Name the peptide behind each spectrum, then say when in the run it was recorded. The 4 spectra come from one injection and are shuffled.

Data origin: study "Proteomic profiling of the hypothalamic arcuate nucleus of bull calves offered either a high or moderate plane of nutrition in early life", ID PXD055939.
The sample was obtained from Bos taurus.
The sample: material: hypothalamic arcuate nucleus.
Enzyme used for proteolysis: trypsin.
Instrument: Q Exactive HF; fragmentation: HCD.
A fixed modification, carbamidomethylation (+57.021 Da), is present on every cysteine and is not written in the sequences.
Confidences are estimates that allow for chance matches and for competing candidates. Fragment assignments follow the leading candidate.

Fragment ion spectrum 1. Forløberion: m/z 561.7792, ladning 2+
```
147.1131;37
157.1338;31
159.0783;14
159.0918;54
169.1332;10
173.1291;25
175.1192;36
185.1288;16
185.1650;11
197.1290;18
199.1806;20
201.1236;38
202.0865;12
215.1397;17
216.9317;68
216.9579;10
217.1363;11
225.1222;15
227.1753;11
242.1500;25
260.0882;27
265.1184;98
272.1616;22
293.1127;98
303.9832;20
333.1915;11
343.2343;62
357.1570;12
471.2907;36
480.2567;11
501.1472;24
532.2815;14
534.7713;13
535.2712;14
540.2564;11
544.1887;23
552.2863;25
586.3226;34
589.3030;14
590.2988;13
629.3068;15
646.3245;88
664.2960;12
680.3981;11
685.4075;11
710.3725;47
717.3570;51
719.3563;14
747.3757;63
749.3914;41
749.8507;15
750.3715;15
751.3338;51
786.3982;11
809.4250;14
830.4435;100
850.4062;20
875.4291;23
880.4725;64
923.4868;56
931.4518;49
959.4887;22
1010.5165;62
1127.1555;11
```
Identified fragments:
147.1131: y1 +K
343.2343: y3 +PV
471.2907: y5 +GA
586.3226: y6 +D
717.3570: y7 +M
830.4435: y8 +I
959.4887: y9 +E
293.1127: b2 +YE
265.1184: a2
Suggested sequence: YEIMDGAPVK, 0.99
RT (min): 51.0

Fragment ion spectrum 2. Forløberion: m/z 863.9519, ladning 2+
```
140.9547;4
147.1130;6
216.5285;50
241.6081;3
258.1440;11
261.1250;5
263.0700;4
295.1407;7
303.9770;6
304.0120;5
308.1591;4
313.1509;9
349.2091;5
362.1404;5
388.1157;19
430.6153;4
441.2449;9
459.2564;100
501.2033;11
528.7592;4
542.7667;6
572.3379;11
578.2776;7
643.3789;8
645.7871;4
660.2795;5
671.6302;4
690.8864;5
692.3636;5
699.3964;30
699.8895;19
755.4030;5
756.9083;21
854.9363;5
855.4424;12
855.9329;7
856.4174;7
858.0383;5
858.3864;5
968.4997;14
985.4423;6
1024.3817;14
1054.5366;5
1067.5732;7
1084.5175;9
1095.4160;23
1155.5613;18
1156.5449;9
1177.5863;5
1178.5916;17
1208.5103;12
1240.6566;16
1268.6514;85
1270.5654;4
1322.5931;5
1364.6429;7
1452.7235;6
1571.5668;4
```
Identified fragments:
147.1130: y1 +K
459.2564: y4 +PSQ
572.3379: y5 +L
643.3789: y6 +A
699.3964: y12^2
756.9083: y13^2 +D
856.4174: b7
985.4423: b8 +E
1084.5175: b9 +V
542.7667: b9^2
1155.5613: b10 +A
578.2776: b10^2
1268.6514: b11 +L
1452.7235: b13 +PS
258.1440: y2-17
441.2449: y4-18
690.8864: y12-17^2
1240.6566: a11
854.9363: precursor-18^2
855.4424: precursor-17^2
295.1407: internal PSQ-18
313.1509: internal PSQ
Suggested sequence: VDDQRLEEVALPSQK, 0.99
Another precursor seems to contribute: DSVSAAEVGTGQYITTK, 2+, precursor 863.93. Ions: y3 349.2091, b7 660.2795, y9 968.4997, y10 1067.5732
RT (min): 51.4

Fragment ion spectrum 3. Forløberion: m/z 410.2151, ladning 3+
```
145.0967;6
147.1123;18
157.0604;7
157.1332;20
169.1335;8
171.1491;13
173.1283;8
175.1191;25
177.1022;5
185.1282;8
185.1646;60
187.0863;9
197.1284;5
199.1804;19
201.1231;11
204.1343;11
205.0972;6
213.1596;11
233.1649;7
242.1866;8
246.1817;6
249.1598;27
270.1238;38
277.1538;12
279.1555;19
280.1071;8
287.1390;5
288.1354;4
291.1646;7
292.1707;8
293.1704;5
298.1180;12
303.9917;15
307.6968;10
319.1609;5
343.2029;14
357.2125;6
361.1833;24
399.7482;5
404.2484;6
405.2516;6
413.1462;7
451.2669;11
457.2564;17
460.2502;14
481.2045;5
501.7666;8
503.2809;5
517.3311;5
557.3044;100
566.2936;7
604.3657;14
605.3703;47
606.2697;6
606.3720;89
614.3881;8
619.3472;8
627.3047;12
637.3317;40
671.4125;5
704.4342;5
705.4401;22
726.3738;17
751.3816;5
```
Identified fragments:
175.1191: y1 +R
361.1833: y3 +AD
460.2502: y4 +V
557.3044: y5 +P
279.1555: y5^2
343.2029: y6^2 +K
399.7482: y7^2 +L
457.2564: y8^2 +D
298.1180: b2-18
413.1462: b3-18
751.3816: b6-18
288.1354: a2
357.2125: internal DLK
Suggested sequence: EWDLKPVADR, 0.99
RT (min): 51.0

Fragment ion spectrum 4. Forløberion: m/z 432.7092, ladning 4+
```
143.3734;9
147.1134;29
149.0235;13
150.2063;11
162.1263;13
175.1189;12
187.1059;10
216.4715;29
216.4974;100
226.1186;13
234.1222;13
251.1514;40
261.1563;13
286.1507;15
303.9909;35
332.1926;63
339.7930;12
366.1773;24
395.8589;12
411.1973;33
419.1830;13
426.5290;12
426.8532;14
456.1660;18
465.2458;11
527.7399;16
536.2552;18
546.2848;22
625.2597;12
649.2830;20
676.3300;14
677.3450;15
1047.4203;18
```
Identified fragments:
147.1134: y1 +K
261.1563: y2 +N
332.1926: y3 +A
546.2848: y5 +DV
251.1514: b2 +IH
366.1773: b3 +D
465.2458: b4 +V
527.7399: b9^2
649.2830: b11^2 +QD
Suggested sequence: IHDVTGRDCQDVANK, 0.99
RT (min): 19.3